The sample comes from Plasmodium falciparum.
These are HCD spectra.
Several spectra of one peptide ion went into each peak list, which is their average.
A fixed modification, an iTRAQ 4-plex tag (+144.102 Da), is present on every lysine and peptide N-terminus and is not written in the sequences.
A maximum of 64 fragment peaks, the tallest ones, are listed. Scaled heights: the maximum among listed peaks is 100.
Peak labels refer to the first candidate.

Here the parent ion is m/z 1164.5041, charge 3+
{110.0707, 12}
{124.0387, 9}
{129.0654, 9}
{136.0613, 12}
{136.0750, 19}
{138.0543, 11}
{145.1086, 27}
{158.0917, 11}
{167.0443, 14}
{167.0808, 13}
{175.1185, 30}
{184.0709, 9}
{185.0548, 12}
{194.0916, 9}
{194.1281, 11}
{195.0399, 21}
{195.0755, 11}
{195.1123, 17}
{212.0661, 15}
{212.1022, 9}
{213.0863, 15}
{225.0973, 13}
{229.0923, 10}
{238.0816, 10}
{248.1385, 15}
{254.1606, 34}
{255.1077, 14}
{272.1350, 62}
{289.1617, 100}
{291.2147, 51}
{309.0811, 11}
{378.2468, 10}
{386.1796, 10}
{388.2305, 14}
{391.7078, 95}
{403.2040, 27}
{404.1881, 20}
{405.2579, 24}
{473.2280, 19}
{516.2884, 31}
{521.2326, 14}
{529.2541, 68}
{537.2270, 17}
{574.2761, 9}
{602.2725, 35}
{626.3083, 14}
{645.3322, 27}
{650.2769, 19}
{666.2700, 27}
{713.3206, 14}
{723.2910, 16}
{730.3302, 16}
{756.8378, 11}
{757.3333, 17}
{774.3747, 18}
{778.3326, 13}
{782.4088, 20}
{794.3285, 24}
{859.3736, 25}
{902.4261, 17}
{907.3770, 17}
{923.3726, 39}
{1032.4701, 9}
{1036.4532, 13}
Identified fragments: 175.1185 [y1] | 289.1617 [y2] | 403.2040 [y3] | 516.2884 [y4] | 645.3322 [y5] | 774.3747 [y6] | 902.4261 [y7] | 713.3206 [y11++] | 756.8378 [y12++] | 537.2270 [b3] | 666.2700 [b4] | 723.2910 [b5] | 794.3285 [b6] | 923.3726 [b7] | 1036.4532 [b8] | 158.0917 [y1-NH3] | 272.1350 [y2-NH3] | 386.1796 [y3-NH3] | 473.2280 [b3-CH4SO] | 602.2725 [b4-CH4SO] | 730.3302 [b6-CH4SO] | 859.3736 [b7-CH4SO] | 229.0923 [int GGN] | 110.0707 [imm(H)] | 145.1086 [intact tag] | 757.3333 [y12++ isotope]
Putative IDs:
- MM(ox)NEGAEIQMNQGGNVDSHEQEQEEINNR - 55%
- M(ox)MNEGAEIQMNQGGNVDSHEQEQEEINNR - 45%